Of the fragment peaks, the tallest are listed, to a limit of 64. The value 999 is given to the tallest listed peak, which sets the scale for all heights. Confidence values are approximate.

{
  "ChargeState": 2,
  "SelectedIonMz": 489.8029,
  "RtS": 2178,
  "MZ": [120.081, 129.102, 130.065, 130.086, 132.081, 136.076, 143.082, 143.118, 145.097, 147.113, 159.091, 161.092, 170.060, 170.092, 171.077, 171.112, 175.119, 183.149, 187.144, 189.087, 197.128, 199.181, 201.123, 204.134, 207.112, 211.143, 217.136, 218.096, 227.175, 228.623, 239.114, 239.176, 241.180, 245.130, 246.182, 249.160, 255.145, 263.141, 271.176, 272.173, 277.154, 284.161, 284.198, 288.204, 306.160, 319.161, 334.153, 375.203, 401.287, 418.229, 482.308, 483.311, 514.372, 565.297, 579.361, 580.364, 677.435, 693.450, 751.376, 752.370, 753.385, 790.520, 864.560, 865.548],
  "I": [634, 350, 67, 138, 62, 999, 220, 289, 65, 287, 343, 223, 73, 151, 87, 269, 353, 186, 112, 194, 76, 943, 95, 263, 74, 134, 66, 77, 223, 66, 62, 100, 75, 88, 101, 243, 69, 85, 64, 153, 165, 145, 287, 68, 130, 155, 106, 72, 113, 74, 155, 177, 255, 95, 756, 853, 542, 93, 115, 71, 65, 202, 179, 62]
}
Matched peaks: 175.119 -> y1; 288.204 -> y2; 401.287 -> y3; 514.372 -> y4; 677.435 -> y5; 790.520 -> y6; 189.087 -> b2; 271.176 -> y2-NH3; 171.077 -> b2-H2O; 284.161 -> b3-H2O; 161.092 -> a2; 136.076 -> immonium Y
Best match: STIYLLLR
How sure: very strong
Mods: none; Chemical formula: C46H79N11O12; Theoretical neutral mass: 977.5910 Da; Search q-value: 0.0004; Measured neutral mass: 977.591 Da

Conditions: Sample: Gallus gallus. Culture cell pellets washed in PBS, lysed in SDS buffer, SDS-PAGE with in-gel trypsin digestion, C18 stage-tip cleanup; label-free LC-MS/MS on Orbitrap; protein-SIP analysis with Sipros4. Conditions of this sample: material: enrichment culture cell pellet from caecal digesta; treatment: 13C-labelled myo-inositol, 1 mM; dose: 1 mM; time: 8 hour incubation; medium: anaerobic minimal medium, 39 °C. The protease used was trypsin. Instrument: Q Exactive HF; fragmentation: HCD.